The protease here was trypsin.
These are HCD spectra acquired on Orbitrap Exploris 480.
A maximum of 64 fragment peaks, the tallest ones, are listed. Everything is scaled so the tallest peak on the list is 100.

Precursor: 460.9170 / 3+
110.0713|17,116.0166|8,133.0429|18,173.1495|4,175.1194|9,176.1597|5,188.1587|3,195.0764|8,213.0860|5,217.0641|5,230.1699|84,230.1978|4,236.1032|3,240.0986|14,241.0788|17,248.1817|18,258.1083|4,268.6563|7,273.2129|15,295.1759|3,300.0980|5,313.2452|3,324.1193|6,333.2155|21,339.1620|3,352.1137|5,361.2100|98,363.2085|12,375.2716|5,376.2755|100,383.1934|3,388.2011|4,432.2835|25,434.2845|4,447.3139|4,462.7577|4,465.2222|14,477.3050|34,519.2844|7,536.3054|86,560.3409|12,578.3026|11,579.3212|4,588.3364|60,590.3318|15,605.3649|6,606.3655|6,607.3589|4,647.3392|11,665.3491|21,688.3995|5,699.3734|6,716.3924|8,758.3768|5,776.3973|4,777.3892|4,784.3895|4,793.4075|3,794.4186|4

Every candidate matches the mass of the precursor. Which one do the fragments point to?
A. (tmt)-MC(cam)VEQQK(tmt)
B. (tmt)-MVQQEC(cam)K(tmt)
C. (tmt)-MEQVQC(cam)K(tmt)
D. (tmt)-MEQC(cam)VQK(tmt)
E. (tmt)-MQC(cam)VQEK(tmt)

B; (tmt)-MVQQEC(cam)K(tmt). The b and y ions that match come to 2 for A, 8 for B, 4 for C, 2 for D and 2 for E.

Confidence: 0.95
Fragment matches: 376.2755: y1, 536.3054: y2, 268.6563: y2++, 665.3491: y3, 793.4075: y4, 361.2100: b1, 588.3364: b3, 716.3924: b4, 519.2844: y2-NH3, 647.3392: y3-H2O, 388.2011: y4-H2O++, 699.3734: b4-NH3, 333.2155: a1, 432.2835: a2, 560.3409: a3, 688.3995: a4, 240.0986: internal QE-H2O, 258.1083: internal QE, 133.0429: C(cam) immonium, 230.1699: cleaved tag